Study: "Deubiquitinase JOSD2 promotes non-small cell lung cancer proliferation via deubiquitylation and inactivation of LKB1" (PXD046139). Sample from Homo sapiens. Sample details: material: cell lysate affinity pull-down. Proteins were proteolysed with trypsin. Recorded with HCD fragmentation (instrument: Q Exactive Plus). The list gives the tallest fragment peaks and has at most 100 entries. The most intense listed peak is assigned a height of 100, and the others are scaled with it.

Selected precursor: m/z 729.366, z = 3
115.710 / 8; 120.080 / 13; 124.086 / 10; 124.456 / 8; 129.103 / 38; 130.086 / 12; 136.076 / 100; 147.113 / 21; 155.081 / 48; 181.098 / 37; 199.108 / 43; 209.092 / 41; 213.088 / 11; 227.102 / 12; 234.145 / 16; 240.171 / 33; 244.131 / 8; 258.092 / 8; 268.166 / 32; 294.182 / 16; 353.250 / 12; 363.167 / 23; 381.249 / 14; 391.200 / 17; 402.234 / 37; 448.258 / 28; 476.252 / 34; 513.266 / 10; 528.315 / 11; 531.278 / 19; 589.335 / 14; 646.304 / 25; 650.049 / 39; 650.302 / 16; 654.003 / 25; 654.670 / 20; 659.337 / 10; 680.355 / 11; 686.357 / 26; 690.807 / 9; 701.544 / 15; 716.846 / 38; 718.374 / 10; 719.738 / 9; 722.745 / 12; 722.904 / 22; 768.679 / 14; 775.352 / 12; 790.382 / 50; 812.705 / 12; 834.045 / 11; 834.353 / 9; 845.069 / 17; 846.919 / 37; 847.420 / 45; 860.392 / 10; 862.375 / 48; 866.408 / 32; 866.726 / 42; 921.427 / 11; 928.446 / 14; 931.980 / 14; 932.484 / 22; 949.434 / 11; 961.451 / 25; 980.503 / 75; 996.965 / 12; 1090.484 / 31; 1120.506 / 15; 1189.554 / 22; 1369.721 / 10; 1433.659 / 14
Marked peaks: y18^2 980.50 | y14^2 790.38 | y8 862.38 | PG internal 155.08 | y15^2 13C 847.42 | a2 199.11 | b2-H2O 209.09 | y13^2 716.85 | y1-H2O 129.10 | y4 402.23 | y15^2 846.92 | b5-H2O 476.25 | PGL internal 268.17 | y10 1090.48 | y19^3 686.36 | y9 961.45 | y18^3 654.00 | y6 646.30 | b4-H2O 363.17 | y17^2 13C 932.48 | y11 1189.55 | y1 147.11 | y5 531.28 | FN[Deamidated]K internal 391.20 | y2 234.15 | y17^2 931.98 | b6-H2O 589.34 | PGLI internal 381.25 | immonium F 120.08 | y7 775.35 | b2 227.10 | y1-NH3 130.09 | PGLIF internal 528.32 | y12^2 659.34 | y5-H2O 513.27 | N[Deamidated]K internal 244.13
Leading candidate: EPPGLIFN[Deamidated]KVEVSEDEPASK (very strong, 99%)
Mods: deamidation on N8
Chemical formula: C97H152N22O35
Calculated mass: 2185.0790 Da
Intensity explained: 59%
Bonds covered: 17 of 19
Protein: Surfeit locus protein 6 (SURF6, O75683)
Protein positions: 194-213
Organism: Homo sapiens
Neutral mass: 2185.076 Da
Order not shown by the fragments: G4-L5, P17-A18